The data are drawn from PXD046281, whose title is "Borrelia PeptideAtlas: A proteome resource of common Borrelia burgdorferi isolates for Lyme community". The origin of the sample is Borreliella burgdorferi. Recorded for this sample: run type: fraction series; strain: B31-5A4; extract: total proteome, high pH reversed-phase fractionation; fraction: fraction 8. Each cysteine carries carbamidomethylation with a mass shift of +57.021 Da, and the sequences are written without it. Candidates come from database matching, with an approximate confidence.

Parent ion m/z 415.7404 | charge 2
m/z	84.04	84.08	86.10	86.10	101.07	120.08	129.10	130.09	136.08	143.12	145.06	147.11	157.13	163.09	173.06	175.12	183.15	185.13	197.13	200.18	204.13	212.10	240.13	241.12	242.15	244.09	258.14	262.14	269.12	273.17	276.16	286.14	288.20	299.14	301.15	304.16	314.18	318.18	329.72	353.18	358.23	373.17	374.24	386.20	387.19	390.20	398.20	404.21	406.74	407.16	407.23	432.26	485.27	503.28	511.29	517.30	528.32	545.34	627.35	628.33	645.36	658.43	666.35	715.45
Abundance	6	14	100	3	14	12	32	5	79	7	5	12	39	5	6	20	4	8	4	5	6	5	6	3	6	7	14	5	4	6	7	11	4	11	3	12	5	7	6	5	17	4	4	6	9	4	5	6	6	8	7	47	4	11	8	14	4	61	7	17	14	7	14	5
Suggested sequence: N[+0.9840]GLLKER
Match confidence: high
PTMs: deamidation on N1
Molecular formula: C35H63N11O12
Theoretical neutral mass: 829.4658 Da
Intensity explained: 44%
Precursor neutral mass: 829.466 Da
Fragment assignments: 84.04 imm(E-H2O), 84.08 imm(K-NH3), 86.10 imm(L/I), 145.06 a2, 173.06 b2, 175.12 y1, 258.14 a3, 273.17 y4++, 286.14 b3, 304.16 y2, 329.72 y5++, 358.23 y6++, 406.74 precursor-H2O++, 407.23 precursor-NH3++, 432.26 y3, 528.32 y4-NH3, 545.34 y4, 658.43 y5, 715.45 y6